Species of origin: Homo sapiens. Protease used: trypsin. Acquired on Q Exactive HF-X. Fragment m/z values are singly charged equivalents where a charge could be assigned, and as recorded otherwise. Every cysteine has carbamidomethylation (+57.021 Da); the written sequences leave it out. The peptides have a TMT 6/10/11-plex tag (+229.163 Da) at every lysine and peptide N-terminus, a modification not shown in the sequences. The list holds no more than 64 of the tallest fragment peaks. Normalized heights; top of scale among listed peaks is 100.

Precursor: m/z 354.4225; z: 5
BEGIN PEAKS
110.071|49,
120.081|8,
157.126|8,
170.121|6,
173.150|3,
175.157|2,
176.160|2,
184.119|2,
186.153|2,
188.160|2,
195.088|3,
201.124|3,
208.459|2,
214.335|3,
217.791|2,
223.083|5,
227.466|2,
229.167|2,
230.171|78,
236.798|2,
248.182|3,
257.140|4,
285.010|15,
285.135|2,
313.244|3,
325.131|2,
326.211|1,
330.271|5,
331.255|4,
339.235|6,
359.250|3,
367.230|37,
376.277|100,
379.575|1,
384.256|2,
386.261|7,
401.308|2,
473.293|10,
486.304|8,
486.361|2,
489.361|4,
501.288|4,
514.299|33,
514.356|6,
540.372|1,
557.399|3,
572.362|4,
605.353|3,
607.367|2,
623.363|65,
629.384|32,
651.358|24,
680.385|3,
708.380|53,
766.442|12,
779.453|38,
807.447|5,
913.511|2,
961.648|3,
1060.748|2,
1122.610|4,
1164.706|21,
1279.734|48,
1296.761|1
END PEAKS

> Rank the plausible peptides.
HFHGVKDIK - secure

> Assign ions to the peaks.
{"y1": 376.277, "y2": 489.361, "y4": 961.648, "b1": 367.230, "b1++": 184.119, "b2": 514.299, "b3": 651.358, "b3+++": 217.791, "b4": 708.380, "b4+++": 236.798, "b5": 807.447, "b6": 1164.706, "b7": 1279.734, "y1-NH3": 359.250, "a1": 339.235, "a2": 486.304, "a3": 623.363, "a4": 680.385, "a5": 779.453, "int HG": 195.088, "int FH-CO": 257.140, "int FH": 285.135, "int KD": 473.293, "int GVK": 514.356, "int VKD": 572.362, "int GVKD": 629.384, "H immonium": 110.071, "F immonium": 120.081, "cleaved tag": 230.171}

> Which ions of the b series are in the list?
b1, b2, b3, b4, b5, b6 and b7.